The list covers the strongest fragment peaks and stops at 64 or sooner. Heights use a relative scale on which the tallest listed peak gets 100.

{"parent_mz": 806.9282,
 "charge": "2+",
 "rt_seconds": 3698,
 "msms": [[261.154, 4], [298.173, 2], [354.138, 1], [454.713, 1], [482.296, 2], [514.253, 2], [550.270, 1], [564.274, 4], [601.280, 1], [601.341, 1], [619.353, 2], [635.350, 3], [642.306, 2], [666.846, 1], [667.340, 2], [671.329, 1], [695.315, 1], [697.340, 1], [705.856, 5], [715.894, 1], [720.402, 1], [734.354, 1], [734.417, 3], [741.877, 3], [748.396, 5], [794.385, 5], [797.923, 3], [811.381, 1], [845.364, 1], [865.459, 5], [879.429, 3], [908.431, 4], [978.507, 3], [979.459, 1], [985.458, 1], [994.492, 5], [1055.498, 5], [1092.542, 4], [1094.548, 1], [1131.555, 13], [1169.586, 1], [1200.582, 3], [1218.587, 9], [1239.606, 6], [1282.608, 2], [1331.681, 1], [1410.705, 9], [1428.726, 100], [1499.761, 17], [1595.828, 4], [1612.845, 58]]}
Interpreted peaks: 261.15 [y2 +NK], 635.35 [y5 +NFI], 734.42 [y6 +V], 865.46 [y7 +M], 994.49 [y8 +E], 1131.56 [y9 +H], 1218.59 [y10 +S], 1331.68 [y11 +L], 1428.73 [y12 +P], 1499.76 [y13 +A], 482.30 [b5], 619.35 [b6 +H], 748.40 [b7 +E], 879.43 [b8 +M], 978.51 [b9 +V], 1092.54 [b10 +N], 1239.61 [b11 +F], 1200.58 [y10-H2O], 601.28 [y10-NH3^2], 1410.71 [y12-H2O], 705.86 [y12-H2O^2], 741.88 [y13-NH3^2], 601.34 [b6-H2O], 720.40 [a7], 797.92 [p-H2O^2], 1612.85 [p], 298.17 [PLS internal], 354.14 [SHE internal], 564.27 [PLSHE internal], 695.32 [PLSHEM internal]
Best match: LAPLSHEMVNFINK
How sure: secure, 99%
Modifications: none; Formula: C73H117N19O20S; Matched intensity: 87%; Cleavages seen: 12 of 13; Residues whose order the peaks leave open: N13-K14

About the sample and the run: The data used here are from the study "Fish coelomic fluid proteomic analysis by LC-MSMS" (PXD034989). Protease: trypsin. Recorded on timsTOF Pro.